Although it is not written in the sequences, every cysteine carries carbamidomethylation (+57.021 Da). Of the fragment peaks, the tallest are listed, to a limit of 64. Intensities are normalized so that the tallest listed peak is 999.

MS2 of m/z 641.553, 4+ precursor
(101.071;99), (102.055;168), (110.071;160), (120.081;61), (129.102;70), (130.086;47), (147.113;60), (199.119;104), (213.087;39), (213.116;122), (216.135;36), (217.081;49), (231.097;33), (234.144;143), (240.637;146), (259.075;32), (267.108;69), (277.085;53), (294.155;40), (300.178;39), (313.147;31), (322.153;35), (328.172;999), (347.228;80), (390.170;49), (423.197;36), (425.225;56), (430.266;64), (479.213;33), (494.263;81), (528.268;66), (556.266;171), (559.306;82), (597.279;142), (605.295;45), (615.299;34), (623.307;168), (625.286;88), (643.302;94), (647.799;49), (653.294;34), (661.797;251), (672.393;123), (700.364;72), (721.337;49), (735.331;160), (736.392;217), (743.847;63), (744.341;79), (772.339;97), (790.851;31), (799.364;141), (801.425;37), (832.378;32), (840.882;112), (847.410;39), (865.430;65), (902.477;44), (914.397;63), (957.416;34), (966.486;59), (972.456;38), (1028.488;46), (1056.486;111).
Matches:
- RGNPMSEQGVHEFQTEIEM[+15.9949]LSK (prob. 99%)
Intensity explained: 89% | Bonds covered: 18 of 21 | Observed mass: 2562.183 Da
Fragment matches:
b3: 328.172
b12++: 661.797
y6: 736.392
b5: 556.266
y5: 623.307
E immonium: 102.055
H immonium: 110.071
b13++: 735.331
y2: 234.144
b11++: 597.279
b14++: 799.364
y6-CH4SO: 672.393
b4++: 213.116
b15-H2O++: 840.882
b10: 1056.486
Q immonium: 101.071
b7: 772.339
b6: 643.302
b6-H2O: 625.286
y5-CH4SO: 559.306
y4: 494.263
y3: 347.228
a7: 744.341
y1-H2O: 129.102
HE internal: 267.108
a5: 528.268
y7: 865.430
y4-CH4SO: 430.266
b16++: 914.397
F immonium: 120.081
y1: 147.113
y8: 966.486
b4: 425.225
EM[+15.9949] internal: 277.085
SE internal: 217.081
IEM[+15.9949] internal: 390.170
y1-NH3: 130.086
a10: 1028.488
y5-H2O: 605.295
y8-CH4SO: 902.477
GVH internal: 294.155
TE-H2O internal: 213.087
a3: 300.178
GVHE internal: 423.197
y2-H2O: 216.135
b6++: 322.153
b9: 957.416
a6: 615.299
TE internal: 231.097
b9++: 479.213
EM[+15.9949]-H2O internal: 259.075
b14-NH3++: 790.851
b6-H2O++: 313.147

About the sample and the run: The digestion used trypsin. Acquisition details: instrument Q Exactive HF, fragmentation HCD.